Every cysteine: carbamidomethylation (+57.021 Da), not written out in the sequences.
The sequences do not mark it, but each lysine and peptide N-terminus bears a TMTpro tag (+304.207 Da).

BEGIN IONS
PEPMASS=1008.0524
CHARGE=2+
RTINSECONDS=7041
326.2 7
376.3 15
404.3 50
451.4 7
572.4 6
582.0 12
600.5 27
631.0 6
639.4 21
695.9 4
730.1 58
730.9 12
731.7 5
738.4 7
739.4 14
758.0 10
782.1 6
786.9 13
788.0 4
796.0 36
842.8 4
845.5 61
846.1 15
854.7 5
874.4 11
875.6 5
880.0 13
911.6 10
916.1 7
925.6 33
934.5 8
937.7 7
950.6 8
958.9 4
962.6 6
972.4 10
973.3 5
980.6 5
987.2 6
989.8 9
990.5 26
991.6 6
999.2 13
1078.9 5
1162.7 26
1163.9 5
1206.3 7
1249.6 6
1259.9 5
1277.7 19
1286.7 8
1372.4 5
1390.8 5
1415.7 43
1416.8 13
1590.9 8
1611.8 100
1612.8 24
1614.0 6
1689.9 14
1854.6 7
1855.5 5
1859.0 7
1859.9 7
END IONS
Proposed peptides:
1) VPVPPRPDDLSIVCF 0.99
Theoretical neutral mass: 2014.0882 Da; Precursor error: +1.0 ppm; Share of listed intensity explained: 62%; Bond coverage: 10 of 14; Source protein: Long-chain-fatty-acid--CoA ligase 6 (Acsl6, P33124); Taxon: Rattus norvegicus; Residues the ladder does not order: P4-D8
Explained peaks: 1611.8 = y14; 845.5 = b13^2+; 404.3 = b1; 1415.7 = y12; 796.0 = b12^2+; 925.6 = b14^2+; 600.5 = b3; 1162.7 = b8; 1612.8 = y14 isotope; 639.4 = b9^2+; 1277.7 = b9; 376.3 = a1; 1689.9 = b13; 739.4 = b11^2+; 999.2 = prec-H2O^2+; 1416.8 = y12 isotope; 582.0 = b8^2+; 758.0 = y13^2+; 1590.9 = b12; 738.4 = y6; 326.2 = y2; 572.4 = a3; 1163.9 = b8 isotope; 1390.8 = b10; 695.9 = b10^2+

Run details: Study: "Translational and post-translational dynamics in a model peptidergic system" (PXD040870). The sample was taken from Rattus norvegicus. Experimental condition: strain: Sprague Dawley; material: supraoptic nucleus (neuronal cell bodies); group: treatments mixed within TMT plex: control and 48 h water deprivation; fraction: 13. The proteins underwent trypsin digestion. The peptide ions were fragmented by CID; the mass spectrometer was Orbitrap Fusion Lumos. Fragment m/z values are accurate only to about 0.5.